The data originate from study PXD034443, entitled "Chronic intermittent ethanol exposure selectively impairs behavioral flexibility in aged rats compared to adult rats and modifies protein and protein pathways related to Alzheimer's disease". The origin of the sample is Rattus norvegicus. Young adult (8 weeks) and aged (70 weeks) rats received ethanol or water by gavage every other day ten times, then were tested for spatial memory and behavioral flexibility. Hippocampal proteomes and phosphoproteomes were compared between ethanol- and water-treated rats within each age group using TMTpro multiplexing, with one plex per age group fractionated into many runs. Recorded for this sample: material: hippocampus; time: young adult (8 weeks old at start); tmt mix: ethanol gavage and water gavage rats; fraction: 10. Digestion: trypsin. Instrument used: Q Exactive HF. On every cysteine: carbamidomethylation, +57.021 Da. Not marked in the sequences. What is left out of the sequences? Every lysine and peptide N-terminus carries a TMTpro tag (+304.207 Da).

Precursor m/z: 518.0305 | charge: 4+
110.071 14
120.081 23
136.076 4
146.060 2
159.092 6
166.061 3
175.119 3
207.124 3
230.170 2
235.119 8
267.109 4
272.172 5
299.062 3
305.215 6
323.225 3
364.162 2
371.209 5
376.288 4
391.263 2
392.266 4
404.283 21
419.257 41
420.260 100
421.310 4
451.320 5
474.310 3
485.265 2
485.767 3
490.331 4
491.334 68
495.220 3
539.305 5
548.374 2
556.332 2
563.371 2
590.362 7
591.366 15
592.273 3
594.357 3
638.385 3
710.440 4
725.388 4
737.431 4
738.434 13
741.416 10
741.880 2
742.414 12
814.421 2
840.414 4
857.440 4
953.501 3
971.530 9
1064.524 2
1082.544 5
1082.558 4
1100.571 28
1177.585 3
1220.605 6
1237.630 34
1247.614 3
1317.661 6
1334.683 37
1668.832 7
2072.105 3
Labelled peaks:
- y1, 175.119
- y2, 272.172
- y5, 556.332
- y7, 741.416
- y7(2+), 371.209
- y9(2+), 485.265
- b1, 404.283
- b2, 590.362
- b3, 737.431
- y5-NH3, 539.305
- a1, 376.288
- PHE internal, 364.162
- HELD internal, 495.220
- PHELD internal, 592.273
- H immonium, 110.071
- F immonium, 120.081
- W immonium, 159.092
- tag ion, 305.215
Suggested sequence: VWFPHELDGQGARPR [confident]
Formula: C88[13C]7H142N26[15N]2O24; Monoisotopic mass: 2068.0927 Da; Mass error: +0.1 ppm; Matched intensity: 21%; Cleavages seen: 8 of 14; Precursor neutral mass: 2068.093 Da; Residues the ladder does not order: P4-E6, L7-D8, G9-Q10, G11-R13